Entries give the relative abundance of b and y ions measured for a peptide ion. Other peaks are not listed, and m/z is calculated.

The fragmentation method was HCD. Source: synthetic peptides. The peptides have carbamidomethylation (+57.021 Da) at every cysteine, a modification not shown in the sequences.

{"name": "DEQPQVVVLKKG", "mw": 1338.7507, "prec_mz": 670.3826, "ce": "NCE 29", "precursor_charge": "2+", "Mz": [204.1343, 245.0768, 332.2292, 373.1354, 435.7922, 445.3133, 470.1881, 484.3186, 544.3817, 548.3478, 598.2467, 612.8691, 632.8666, 643.4501, 697.3151, 742.5186, 796.3835, 870.5771, 895.4520, 967.6299, 1008.5360, 1095.6885], "rel_int": [24, 52, 19, 37, 1, 15, 1, 55, 16, 9, 3, 7, 1, 16, 7, 8, 5, 5, 4, 100, 3, 4], "assignment": ["y2+", "b2+", "y3+", "b3+", "y8++", "y4+", "b4+", "y9++", "y5+", "y10++", "b5+", "y11++", "b11++", "y6+", "b6+", "y7+", "b7+", "y8+", "b8+", "y9+", "b9+", "y10+"]}

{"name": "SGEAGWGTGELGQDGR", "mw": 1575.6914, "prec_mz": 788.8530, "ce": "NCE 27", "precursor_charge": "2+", "Mz": [145.0608, 175.1190, 232.1404, 274.1034, 345.1405, 347.1674, 402.1619, 416.2014, 475.2259, 495.2360, 532.2474, 588.2413, 616.7864, 645.3315, 652.3049, 716.8262, 745.3369, 746.3104, 774.3741, 803.3318, 831.3955, 932.4432, 989.4647, 1045.4585, 1175.5439, 1232.5654, 1303.6025, 1345.5656], "rel_int": [6, 1, 13, 18, 9, 7, 11, 1, 3, 1, 23, 16, 3, 14, 7, 1, 1, 3, 6, 1, 31, 22, 100, 2, 23, 32, 6, 1], "assignment": ["b2+", "y1+", "y2+", "b3+", "b4+", "y3+", "b5+", "y8++", "y4+", "y10++", "y5+", "b6+", "y12++", "y6+", "y13++", "y14++", "y15++", "b8+", "y7+", "b9+", "y8+", "y9+", "y10+", "b11+", "y11+", "y12+", "y13+", "b14+"]}

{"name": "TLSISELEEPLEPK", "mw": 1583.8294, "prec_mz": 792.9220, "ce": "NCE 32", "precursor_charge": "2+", "Mz": [147.1128, 215.1390, 244.1656, 302.1711, 373.2082, 415.2551, 477.7608, 486.2922, 502.2871, 583.3450, 631.3297, 712.3876, 744.4138, 841.4302, 873.4564, 954.5142, 1002.4990, 1083.5569, 1170.5889, 1212.6359, 1283.6730, 1370.7050], "rel_int": [8, 81, 100, 58, 9, 3, 1, 2, 4, 95, 3, 27, 1, 34, 1, 31, 1, 19, 68, 1, 11, 30], "assignment": ["y1+", "b2+", "y2+", "b3+", "y3+", "b4+", "y8++", "y4+", "b5+", "y5+", "b6+", "y6+", "b7+", "y7+", "b8+", "y8+", "b9+", "y9+", "y10+", "b11+", "y11+", "y12+"]}